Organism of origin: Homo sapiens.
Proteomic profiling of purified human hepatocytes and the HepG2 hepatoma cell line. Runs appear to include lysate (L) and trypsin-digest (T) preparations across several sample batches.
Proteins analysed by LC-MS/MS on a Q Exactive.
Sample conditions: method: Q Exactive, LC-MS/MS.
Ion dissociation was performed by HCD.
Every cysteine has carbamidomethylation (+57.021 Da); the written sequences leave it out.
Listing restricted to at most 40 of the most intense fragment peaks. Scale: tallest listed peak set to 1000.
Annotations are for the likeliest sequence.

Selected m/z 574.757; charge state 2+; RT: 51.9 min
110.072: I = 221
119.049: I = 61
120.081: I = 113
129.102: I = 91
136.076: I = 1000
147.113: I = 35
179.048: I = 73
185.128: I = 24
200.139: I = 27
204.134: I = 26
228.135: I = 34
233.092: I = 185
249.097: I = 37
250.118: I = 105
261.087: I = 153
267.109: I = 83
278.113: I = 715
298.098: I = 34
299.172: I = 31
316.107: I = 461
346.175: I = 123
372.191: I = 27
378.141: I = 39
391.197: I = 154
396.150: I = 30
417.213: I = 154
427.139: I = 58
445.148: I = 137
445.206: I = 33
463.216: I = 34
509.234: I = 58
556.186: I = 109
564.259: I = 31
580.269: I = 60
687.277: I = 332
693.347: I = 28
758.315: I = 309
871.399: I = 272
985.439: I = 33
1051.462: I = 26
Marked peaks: y1 +C (179.048) | y2 +H (316.107) | y3 +E (445.148) | y5 +IE (687.277) | y6 +A (758.315) | y7 +L (871.399) | y8 +N (985.439) | b2 +YN (278.113) | b3 +L (391.197) | y2-18 (298.098) | y3-18 (427.139) | y4-18 (556.186) | b2-17 (261.087) | b4-17 (445.206) | a2 (250.118) | int. LA (185.128) | int. NL-28 (200.139) | int. NL (228.135) | int. EH-18 (249.097) | int. EH (267.109) | int. NLA (299.172) | int. EEH-18 (378.141) | int. EEH (396.150) | int. IEEH (509.234) | imm(H) (110.072) | imm(Y) (136.076)
Proposed sequence: YNLAIEEHC [very strong, 99%]
Calculated monoisotopic mass: 1147.4968 Da
Explained intensity: 82%
Source protein: Cathepsin Z (CTSZ, Q9UBR2)
Organism: Homo sapiens
Precursor neutral mass: 1147.499 Da
Order not shown by the fragments: I5-E6